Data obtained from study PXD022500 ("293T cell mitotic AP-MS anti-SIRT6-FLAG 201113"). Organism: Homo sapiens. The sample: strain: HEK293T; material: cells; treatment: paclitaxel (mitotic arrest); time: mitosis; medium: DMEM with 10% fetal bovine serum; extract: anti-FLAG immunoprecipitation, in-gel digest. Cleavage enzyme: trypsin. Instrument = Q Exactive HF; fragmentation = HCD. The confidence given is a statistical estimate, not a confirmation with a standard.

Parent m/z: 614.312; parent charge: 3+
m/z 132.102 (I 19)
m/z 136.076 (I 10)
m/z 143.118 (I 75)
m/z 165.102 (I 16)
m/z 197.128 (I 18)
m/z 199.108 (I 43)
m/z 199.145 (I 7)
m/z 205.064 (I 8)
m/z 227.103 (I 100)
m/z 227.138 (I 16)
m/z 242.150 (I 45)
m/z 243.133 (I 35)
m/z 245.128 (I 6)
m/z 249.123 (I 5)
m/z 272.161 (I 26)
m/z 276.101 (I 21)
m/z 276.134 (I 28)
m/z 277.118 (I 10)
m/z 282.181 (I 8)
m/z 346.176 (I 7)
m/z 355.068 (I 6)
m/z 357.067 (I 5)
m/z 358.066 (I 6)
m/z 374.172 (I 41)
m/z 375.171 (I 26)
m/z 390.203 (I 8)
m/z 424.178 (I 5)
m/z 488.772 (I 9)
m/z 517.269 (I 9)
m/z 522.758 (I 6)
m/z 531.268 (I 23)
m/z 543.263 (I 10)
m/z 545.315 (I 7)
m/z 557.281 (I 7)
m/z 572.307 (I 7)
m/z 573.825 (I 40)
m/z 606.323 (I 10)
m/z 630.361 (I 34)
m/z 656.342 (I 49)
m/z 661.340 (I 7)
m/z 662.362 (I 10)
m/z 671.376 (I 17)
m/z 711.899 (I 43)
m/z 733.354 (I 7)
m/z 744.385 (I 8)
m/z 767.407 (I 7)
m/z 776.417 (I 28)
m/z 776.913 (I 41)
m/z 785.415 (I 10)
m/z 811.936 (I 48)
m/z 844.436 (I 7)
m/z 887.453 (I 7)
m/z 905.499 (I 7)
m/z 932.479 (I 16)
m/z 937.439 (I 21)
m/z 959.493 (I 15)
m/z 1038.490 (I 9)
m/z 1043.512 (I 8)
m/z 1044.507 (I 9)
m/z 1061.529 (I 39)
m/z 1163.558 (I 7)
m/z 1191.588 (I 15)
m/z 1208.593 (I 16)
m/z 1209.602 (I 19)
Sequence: LTGK[Carbamidomethyl]DVNFEFPEFQL
Chance of being right: 35%
Lower-ranked matches: [Carbamidomethyl]-LTGKDVNFEFPEFQL 20%; LTGKD[Carbamidomethyl]VNFEFPEFQL 15%
Measured neutral mass: 1839.914 Da
Fragment matches for the leading candidate: 132.102 (y1), 272.161 (b3), 572.307 (b5), 671.376 (b6), 785.415 (b7), 932.479 (b8), 1061.529 (b9), 531.268 (b9++), 1208.593 (b10), 242.150 (y2-H2O), 243.133 (y2-NH3), 390.203 (y3-NH3), 1038.490 (y8-H2O), 197.128 (b2-H2O), 767.407 (b7-H2O), 1043.512 (b9-H2O), 1044.507 (b9-NH3), 522.758 (b9-NH3++), 374.172 (internal EFP), 1209.602 (b10 isotope)